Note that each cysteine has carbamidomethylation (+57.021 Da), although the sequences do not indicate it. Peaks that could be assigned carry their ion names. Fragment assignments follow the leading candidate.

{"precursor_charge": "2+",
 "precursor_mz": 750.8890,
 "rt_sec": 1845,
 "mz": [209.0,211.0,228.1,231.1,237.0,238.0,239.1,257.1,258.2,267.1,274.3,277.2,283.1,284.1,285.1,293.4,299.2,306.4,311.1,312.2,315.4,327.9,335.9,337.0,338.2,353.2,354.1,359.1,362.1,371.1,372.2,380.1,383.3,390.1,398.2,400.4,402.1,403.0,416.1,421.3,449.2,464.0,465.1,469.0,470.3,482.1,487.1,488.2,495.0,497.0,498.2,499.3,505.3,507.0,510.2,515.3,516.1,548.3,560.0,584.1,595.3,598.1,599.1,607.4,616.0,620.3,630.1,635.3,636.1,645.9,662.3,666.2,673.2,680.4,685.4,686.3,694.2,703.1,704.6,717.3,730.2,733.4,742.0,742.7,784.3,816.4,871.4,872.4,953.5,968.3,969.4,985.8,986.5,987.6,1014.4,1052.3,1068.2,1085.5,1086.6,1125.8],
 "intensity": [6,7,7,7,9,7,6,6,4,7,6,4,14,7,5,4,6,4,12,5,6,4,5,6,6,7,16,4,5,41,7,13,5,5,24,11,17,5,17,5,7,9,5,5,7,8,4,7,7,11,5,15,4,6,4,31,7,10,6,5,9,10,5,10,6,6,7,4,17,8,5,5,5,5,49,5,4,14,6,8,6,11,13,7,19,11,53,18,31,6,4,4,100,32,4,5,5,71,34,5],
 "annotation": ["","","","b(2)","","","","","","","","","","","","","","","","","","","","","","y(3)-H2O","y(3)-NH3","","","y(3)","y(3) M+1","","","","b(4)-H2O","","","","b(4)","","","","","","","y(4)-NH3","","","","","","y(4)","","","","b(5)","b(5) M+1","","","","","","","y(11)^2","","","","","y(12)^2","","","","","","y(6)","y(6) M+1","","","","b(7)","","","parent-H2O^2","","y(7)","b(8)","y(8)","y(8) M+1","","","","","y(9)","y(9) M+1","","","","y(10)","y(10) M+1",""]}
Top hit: DDGKVDSVSVQPVR, probability 99%
Monoisotopic mass: 1499.7580 Da; Mass error: +3.6 ppm; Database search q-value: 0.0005; Protein match: ATP-dependent zinc metalloprotease FtsH (ftsH, P37476); Protein positions: 45-58; Taxon: Bacillus subtilis; Specificity: one end was not made by the enzyme

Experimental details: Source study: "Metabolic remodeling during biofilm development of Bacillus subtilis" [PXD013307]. This one is from Bacillus subtilis subsp. subtilis NCIB 3610 = ATCC 6051 = DSM 10. Sample details: strain: NCIB 3610; material: pellicle biofilm cells; time: 32 h. Proteolysis: trypsin. Fragmentation mode: HCD. The fragment scans are low resolution (about ±0.5 m/z).